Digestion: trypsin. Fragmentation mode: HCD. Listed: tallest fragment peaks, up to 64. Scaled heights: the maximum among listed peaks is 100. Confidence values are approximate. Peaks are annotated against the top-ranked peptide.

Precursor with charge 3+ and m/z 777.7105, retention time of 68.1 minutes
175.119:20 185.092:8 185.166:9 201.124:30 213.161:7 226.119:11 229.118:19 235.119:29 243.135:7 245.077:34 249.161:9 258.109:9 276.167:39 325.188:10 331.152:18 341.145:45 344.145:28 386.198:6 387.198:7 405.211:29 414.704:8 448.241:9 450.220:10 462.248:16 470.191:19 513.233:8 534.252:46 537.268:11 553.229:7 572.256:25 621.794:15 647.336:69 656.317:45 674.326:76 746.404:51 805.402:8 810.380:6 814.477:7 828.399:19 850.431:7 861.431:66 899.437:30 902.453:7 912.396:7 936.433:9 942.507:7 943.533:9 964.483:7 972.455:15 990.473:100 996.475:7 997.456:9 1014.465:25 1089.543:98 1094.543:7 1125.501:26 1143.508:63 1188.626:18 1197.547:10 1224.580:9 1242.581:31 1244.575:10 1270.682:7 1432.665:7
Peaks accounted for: 175.119 = y1; 276.167 = y2; 405.211 = y3; 534.252 = y4; 647.336 = y5; 746.404 = y6; 861.431 = y7; 990.473 = y8; 1089.543 = y9; 235.119 = b2; 462.248 = b4; 674.326 = b6; 828.399 = b8; 414.704 = b8 2+; 899.437 = b9; 450.220 = b9 2+; 1014.465 = b10; 1143.508 = b11; 572.256 = b11 2+; 1242.581 = b12; 621.794 = b12 2+; 387.198 = y3-H2O; 972.455 = y8-H2O; 331.152 = b3-H2O; 656.317 = b6-H2O; 1125.501 = b11-H2O; 185.166 = internal VI-CO; 201.124 = internal EV-CO; 213.161 = internal VI; 226.119 = internal PGA; 229.118 = internal EV; 243.135 = internal IE; 245.077 = internal DE; 325.188 = internal PNL; 341.145 = internal DPGA; 344.145 = internal DEV; 470.191 = internal PGADE; 537.268 = internal PNLPD; 553.229 = internal PDPGAD
Peptide: HPNLPDPGADEVVEDVIEETR
ID confidence: 99%
Other contenders: none in contention
Modifications: none
Calculated mass: 2330.1026 Da
Error: +3.0 ppm
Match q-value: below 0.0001
Measured neutral mass: 2330.110 Da
Order not shown by the fragments: H1-P2, N3-L4, P5-D6, P7-G8